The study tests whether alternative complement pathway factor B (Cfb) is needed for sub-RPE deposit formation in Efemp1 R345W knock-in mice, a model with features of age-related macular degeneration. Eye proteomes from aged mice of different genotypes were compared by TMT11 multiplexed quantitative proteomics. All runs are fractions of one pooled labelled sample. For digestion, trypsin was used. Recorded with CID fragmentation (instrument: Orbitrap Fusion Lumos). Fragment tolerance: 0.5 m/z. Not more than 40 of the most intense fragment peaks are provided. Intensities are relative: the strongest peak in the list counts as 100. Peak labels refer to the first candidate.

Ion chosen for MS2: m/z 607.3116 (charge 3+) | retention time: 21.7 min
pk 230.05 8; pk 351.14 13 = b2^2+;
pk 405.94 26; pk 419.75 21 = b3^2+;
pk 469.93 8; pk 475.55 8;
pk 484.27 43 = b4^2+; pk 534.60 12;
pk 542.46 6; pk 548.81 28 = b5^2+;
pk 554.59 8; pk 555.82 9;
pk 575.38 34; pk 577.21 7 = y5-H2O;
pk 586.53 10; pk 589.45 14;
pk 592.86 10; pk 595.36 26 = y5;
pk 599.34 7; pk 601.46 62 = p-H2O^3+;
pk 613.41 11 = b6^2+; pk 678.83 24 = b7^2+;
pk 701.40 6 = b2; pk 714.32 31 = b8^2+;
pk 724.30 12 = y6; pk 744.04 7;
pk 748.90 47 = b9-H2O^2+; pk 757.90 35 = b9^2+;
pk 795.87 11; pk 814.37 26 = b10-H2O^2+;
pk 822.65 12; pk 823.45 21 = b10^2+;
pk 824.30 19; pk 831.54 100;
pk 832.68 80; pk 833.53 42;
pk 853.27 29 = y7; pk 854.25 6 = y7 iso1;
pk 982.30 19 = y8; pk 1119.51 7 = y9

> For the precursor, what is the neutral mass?
1818.913 Da, calculated as (m/z − 1.00728) × 3.

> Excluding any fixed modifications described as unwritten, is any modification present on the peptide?
Yes, the peptide bears a TMT 6/10/11-plex tag on the N-terminus and a TMT 6/10/11-plex tag on K1.

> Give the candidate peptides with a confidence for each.
[+229.1629]-K[+229.1629]NHEEEMASMR 99%

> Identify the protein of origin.
Keratin, type I cytoskeletal 14 (Krt14, Q61781), residues 257 to 267.